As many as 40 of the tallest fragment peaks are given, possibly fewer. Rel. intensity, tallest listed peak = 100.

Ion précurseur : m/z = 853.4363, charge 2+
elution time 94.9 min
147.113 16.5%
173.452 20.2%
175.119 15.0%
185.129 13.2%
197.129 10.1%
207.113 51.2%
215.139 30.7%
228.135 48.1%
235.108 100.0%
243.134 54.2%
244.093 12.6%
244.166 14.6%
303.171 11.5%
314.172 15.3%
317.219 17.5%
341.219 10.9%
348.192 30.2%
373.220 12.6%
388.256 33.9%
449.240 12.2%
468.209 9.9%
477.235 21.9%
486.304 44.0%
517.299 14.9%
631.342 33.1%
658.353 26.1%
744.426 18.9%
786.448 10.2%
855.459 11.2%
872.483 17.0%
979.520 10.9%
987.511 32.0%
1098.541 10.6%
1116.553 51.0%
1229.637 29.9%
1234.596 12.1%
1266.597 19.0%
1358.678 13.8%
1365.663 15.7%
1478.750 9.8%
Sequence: YALEIEDQLNEAGIK (confident, 99%)
Modifications: none
Theoretical neutral mass: 1704.8570 Da
Precursor error: +0.6 ppm
Bond coverage: 12 of 14
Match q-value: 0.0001
Species: Fusobacterium nucleatum
Neutral mass: 1704.858 Da
Fragment annotation:
147.113 16.5% y1
173.452 20.2% unassigned
175.119 15.0% unassigned
185.129 13.2% int(AL)
197.129 10.1% unassigned
207.113 51.2% a2
215.139 30.7% int(LE-28)
228.135 48.1% int(LN)
235.108 100.0% b2
243.134 54.2% int(LE)
244.093 12.6% int(DQ)
244.166 14.6% unassigned
303.171 11.5% unassigned
314.172 15.3% int(ALE)
317.219 17.5% y3
341.219 10.9% unassigned
348.192 30.2% b3
373.220 12.6% unassigned
388.256 33.9% y4
449.240 12.2% a4
468.209 9.9% unassigned
477.235 21.9% b4
486.304 44.0% unassigned
517.299 14.9% y5
631.342 33.1% y6
658.353 26.1% unassigned
744.426 18.9% y7
786.448 10.2% unassigned
855.459 11.2% y8-17
872.483 17.0% y8
979.520 10.9% unassigned
987.511 32.0% y9
1098.541 10.6% y10-18
1116.553 51.0% y10
1229.637 29.9% y11
1234.596 12.1% unassigned
1266.597 19.0% unassigned
1358.678 13.8% y12
1365.663 15.7% unassigned
1478.750 9.8% unassigned

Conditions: Origin (species): Fusobacterium nucleatum subsp. nucleatum ATCC 23726. Recorded for this sample: strain: ATCC 23726; material: cells; genome: NZ_CP028109.1. For digestion, trypsin was used. For these measurements the instrument was Orbitrap Fusion and fragmentation was done by HCD.